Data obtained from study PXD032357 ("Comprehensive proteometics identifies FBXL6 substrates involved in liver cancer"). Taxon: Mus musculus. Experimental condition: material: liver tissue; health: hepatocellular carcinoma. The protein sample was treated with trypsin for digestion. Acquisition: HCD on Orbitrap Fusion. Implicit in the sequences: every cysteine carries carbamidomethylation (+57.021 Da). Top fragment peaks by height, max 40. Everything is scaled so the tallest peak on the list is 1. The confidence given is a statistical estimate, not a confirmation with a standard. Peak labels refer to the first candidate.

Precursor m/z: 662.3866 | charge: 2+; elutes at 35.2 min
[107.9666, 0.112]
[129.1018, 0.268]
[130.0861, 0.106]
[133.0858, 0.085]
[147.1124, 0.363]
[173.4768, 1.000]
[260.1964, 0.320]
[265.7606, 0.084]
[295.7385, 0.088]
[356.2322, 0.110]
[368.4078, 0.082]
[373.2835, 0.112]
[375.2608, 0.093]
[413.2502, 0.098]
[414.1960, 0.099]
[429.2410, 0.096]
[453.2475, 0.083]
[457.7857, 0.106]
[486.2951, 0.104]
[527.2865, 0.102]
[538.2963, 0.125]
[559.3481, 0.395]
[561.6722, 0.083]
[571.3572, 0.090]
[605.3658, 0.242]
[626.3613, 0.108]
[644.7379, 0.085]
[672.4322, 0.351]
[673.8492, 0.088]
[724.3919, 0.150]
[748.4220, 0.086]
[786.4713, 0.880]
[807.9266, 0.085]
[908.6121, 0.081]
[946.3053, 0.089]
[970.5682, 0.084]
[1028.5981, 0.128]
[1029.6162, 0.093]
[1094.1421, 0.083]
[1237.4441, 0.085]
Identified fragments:
ion	m/z
y1	147.1124
y2	260.1964
y3	373.2835
y5	559.3481
y6	672.4322
y7	786.4713
y8	1028.5981
y9²⁺	571.3572
b4	538.2963
y1-H2O	129.1018
y1-NH3	130.0861
int. NLGE	414.1960
Potential peptides:
1) (pyro)-QALK(gg)NLGEILK, 99%
Mods: cyclisation to pyroglutamate on the N-terminus and a diglycine remnant of ubiquitin on K4 | Chemical formula: C59H102N16O18 | Explained intensity: 47% | Cleavages seen: 8 of 10 | Taxon: Mus musculus | Measured neutral mass: 1322.759 Da | Order not shown by the fragments: Q1-A2, G7-E8